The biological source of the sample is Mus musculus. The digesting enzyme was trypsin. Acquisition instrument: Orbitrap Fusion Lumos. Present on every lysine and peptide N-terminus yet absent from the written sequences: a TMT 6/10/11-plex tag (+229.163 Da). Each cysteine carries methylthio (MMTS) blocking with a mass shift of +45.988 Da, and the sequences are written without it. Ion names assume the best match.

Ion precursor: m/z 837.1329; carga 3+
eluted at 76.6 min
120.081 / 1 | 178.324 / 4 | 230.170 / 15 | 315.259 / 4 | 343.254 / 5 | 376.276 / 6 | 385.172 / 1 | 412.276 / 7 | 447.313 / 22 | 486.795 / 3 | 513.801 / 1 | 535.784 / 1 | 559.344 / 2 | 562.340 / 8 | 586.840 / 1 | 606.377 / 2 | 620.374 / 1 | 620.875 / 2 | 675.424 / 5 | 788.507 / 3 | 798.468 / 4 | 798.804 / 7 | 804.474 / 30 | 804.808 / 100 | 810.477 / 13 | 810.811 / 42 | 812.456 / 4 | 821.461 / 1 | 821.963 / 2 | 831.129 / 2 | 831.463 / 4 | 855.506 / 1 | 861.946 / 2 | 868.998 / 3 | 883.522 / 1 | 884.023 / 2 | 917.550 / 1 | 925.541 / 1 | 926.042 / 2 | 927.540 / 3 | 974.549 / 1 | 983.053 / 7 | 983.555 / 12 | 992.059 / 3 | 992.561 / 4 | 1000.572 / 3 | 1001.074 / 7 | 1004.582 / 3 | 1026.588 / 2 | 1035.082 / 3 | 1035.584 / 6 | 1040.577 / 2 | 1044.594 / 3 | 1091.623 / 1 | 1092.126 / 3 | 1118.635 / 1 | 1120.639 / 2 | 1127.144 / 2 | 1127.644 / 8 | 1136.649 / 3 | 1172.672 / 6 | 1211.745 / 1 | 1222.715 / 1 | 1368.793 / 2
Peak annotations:
120.081 → F immonium
230.170 → whole tag
315.259 → a1
343.254 → b1
376.276 → y1
385.172 → int PASE
412.276 → b2-H3PO4
447.313 → y2
486.795 → b7-H3PO4 2+
535.784 → b7 2+
559.344 → b3-H3PO4
562.340 → y3
586.840 → y9 2+
620.374 → b10-H3PO4 2+
620.875 → b10-H3PO4 2+ M+1
675.424 → y4
788.507 → y5
798.468 → y13 2+
804.474 → parent-H3PO4 3+
812.456 → b14-H3PO4 2+
831.129 → parent-H2O 3+
831.463 → parent-NH3 3+
868.998 → b15-H3PO4 2+
883.522 → y15 2+
884.023 → y15 2+ M+1
917.550 → y6
925.541 → b16-H3PO4 2+
926.042 → b16-H3PO4 2+ M+1
983.053 → b17-H3PO4 2+
983.555 → b17-H3PO4 2+ M+1
992.059 → y17-NH3 2+
992.561 → y17-NH3 2+ M+1
1000.572 → y17 2+
1001.074 → y17 2+ M+1
1004.582 → y7
1035.082 → y18-H3PO4 2+
1035.584 → y18-H3PO4 2+ M+1
1172.672 → y9
1368.793 → y11
Peptide call: LS(ph)FSGLRAPVPASELLDAK
How sure: probable
Could also be: none in contention
Modifications: phosphorylation on S2
Formula: C105[13C]8H188N25[15N]2O34P
Theoretical neutral mass: 2508.3759 Da
Error: +0.4 ppm
Share of listed intensity explained: 49%
Bonds covered: 14 of 18
From protein: Plectin (Plec, Q9QXS1)
Residues whose order the peaks leave open: F3-S4, G5-L6, P9-V10, P11-A12